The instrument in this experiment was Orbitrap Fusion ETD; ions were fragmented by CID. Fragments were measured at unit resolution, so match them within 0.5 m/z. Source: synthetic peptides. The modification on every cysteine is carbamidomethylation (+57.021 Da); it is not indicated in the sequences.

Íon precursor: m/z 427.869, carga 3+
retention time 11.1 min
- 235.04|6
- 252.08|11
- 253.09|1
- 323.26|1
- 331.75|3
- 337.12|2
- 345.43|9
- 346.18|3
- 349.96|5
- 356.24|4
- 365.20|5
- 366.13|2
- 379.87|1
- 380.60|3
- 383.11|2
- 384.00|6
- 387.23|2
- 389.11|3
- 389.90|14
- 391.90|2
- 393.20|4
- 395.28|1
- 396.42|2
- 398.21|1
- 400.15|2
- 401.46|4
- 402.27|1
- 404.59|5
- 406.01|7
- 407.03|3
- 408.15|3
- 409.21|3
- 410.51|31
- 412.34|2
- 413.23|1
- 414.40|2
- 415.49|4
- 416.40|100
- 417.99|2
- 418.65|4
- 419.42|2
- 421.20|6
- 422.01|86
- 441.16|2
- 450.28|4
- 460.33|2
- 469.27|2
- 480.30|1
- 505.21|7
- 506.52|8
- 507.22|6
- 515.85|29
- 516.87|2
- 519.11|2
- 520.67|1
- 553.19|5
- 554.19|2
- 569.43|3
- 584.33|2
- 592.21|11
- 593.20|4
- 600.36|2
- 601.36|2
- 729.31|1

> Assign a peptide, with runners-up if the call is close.
NHMAVHSCVAR (confident, 99%)

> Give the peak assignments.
{"y4": 505.21, "y5": 592.21, "y8++": 450.28, "y9++": 515.85, "y10+++": 389.90, "b2": 252.08, "b5": 553.19, "b7++": 389.11, "b2-NH3": 235.04, "precursor-H2O+++": 422.01, "y5 M+1": 593.20}

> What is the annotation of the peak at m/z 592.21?
Ion y5 is the peak at m/z 592.21: the last 5 residues (SCVAR), charge 1+.

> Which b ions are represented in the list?
b2, b5 and b7.

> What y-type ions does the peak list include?
y4, y5, y8, y9 and y10.